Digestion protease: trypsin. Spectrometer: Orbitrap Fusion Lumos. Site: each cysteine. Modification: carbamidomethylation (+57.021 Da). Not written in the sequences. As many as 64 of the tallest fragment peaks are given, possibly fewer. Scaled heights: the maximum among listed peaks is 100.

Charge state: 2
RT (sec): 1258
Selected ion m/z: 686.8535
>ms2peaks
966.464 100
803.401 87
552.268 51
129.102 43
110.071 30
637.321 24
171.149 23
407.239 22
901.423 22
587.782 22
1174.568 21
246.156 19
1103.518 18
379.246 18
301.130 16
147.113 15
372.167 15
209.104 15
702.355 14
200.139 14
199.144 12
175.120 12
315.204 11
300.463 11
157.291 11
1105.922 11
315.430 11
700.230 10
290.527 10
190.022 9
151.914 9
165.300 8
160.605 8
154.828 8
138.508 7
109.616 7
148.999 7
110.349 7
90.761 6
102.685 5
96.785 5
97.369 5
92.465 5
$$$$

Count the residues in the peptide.
12 residues.

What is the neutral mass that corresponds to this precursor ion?
Mass (neutral) 1371.692 Da, computed as (m/z − 1.00728) × 2.

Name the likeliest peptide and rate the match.
VVAHYTNVNEAR [0.99]

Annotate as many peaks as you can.
175.120 -> y1+, 246.156 -> y2+, 702.355 -> y6+, 803.401 -> y7+, 966.464 -> y8+, 1103.518 -> y9+, 552.268 -> y9++, 1174.568 -> y10+, 587.782 -> y10++, 637.321 -> y11++, 199.144 -> b2+, 407.239 -> b4+, 171.149 -> a2+, 379.246 -> a4+, 209.104 -> int. AH, 301.130 -> int. HY, 372.167 -> int. AHY, 110.071 -> imm. H

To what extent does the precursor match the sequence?
The calculated m/z equals 686.8520; accordingly, the error equals +2.1 ppm.

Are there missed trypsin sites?
It has none.